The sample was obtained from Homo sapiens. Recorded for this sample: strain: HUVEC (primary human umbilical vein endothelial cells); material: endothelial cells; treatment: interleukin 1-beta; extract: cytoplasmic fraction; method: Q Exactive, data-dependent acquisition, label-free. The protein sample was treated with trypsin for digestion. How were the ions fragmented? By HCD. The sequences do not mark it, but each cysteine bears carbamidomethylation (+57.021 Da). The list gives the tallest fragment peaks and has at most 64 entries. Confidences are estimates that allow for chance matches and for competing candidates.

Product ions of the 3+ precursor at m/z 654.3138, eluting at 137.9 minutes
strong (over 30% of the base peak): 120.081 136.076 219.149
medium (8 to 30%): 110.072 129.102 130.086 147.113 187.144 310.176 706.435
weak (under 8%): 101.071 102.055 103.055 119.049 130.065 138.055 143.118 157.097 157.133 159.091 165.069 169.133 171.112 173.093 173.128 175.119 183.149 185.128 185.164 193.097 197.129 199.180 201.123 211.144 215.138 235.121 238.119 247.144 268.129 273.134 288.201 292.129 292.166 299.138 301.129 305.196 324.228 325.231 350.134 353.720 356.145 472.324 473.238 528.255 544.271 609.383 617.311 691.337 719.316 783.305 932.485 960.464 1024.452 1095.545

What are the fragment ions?
147.113: y1
310.176: y2
473.238: y3
544.271: y4
691.337: y5
932.485: y7
1095.545: y8
247.144: b2
129.102: y1-H2O
130.086: y1-NH3
292.166: y2-H2O
219.149: a2
143.118: internal VA-CO
171.112: internal VA
173.093: internal AT
273.134: internal YH-CO
301.129: internal YH
101.071: Imm-Q
110.072: Imm-H
120.081: Imm-F
136.076: Imm-Y

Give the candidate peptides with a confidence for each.
FVATM[Oxidation]YHYLQFAYYK (99%)

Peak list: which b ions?
b2.

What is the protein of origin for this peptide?
Endoplasmic reticulum protein SC65 (P3H4, Q92791), residues 291 to 305; number of other genes with the same peptide: 1.